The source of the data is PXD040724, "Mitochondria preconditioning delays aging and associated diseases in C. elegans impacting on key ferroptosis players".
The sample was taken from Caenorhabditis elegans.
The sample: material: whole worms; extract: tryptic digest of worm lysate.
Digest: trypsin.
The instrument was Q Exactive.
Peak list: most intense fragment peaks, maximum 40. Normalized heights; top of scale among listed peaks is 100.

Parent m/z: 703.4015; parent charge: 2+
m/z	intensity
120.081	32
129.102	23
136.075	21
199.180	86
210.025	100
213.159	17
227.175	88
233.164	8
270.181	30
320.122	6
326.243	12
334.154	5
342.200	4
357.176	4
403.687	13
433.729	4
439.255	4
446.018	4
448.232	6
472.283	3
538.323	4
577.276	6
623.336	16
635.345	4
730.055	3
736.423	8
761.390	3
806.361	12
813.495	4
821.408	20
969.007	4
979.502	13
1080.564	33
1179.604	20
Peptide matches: {"ILVTNELSFLEK": 0.90}
Mods: none; Precursor mass error: +1.4 ppm; Bonds covered: 5 of 11; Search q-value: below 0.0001; From protein: Multidrug resistance-associated protein 1 (mrp-4, G5EFP3); Taxon: Caenorhabditis elegans; Observed mass: 1404.788 Da; Residues whose order the peaks leave open: N5-E6, S8-K12
Fragment ions:
120.081 imm. F
129.102 y_1-H2O
199.180 a_2
213.159 internal-LV
227.175 b_2
326.243 b_3
357.176 internal-NEL
623.336 y_5
736.423 y_6
979.502 y_8
1080.564 y_9
1179.604 y_10